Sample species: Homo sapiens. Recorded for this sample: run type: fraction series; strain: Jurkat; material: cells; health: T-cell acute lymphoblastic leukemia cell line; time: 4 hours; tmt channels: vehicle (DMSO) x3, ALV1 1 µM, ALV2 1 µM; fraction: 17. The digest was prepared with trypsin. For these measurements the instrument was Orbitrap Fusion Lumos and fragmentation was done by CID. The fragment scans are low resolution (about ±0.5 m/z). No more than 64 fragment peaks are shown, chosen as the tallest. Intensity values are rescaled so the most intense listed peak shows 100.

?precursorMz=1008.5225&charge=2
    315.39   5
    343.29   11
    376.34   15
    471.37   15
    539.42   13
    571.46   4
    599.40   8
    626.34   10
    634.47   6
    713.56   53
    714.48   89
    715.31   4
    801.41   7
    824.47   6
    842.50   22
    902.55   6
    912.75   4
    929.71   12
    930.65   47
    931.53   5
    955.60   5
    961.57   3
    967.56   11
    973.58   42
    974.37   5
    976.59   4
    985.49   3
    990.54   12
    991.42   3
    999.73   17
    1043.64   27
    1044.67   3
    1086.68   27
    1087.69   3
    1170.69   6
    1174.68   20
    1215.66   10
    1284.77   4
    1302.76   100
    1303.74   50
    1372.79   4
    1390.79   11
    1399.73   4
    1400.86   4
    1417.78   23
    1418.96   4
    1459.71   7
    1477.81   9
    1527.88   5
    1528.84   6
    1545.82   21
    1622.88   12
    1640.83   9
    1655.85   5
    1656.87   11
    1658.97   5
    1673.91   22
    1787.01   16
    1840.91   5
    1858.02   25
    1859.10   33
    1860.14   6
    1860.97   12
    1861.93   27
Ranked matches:
  [TMT6plex]-LQQDSEIMESSYK[TMT6plex] - 0.99
Modifications: a TMT 6/10/11-plex tag on the N-terminus and a TMT 6/10/11-plex tag on K13; Monoisotopic mass: 2015.0287 Da; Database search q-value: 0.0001; Precursor neutral mass: 2015.030 Da; Order taken from the database: none
Fragment ions: 315.39 a(1), 343.29 b(1), 376.34 y(1), 471.37 b(2), 539.42 y(2), 571.46 a(3), 626.34 y(3), 713.56 y(4), 714.48 b(4), 715.31 b(4) M+1, 801.41 b(5), 824.47 y(5)-H2O, 842.50 y(5), 902.55 a(6), 930.65 b(6), 931.53 b(6) M+1, 955.60 y(6)-H2O, 973.58 y(6), 999.73 precursor-H2O^2+, 1043.64 b(7), 1044.67 b(7) M+1, 1086.68 y(7), 1087.69 y(7) M+1, 1174.68 b(8), 1215.66 y(8), 1284.77 y(9)-H2O, 1302.76 y(9), 1372.79 b(10)-H2O, 1390.79 b(10), 1399.73 y(10)-H2O, 1400.86 y(10)-NH3, 1417.78 y(10), 1418.96 y(10) M+1, 1459.71 b(11)-H2O, 1477.81 b(11), 1527.88 y(11)-H2O, 1528.84 y(11)-NH3, 1545.82 y(11), 1622.88 b(12)-H2O, 1640.83 b(12), 1655.85 y(12)-H2O, 1656.87 y(12)-NH3, 1673.91 y(12)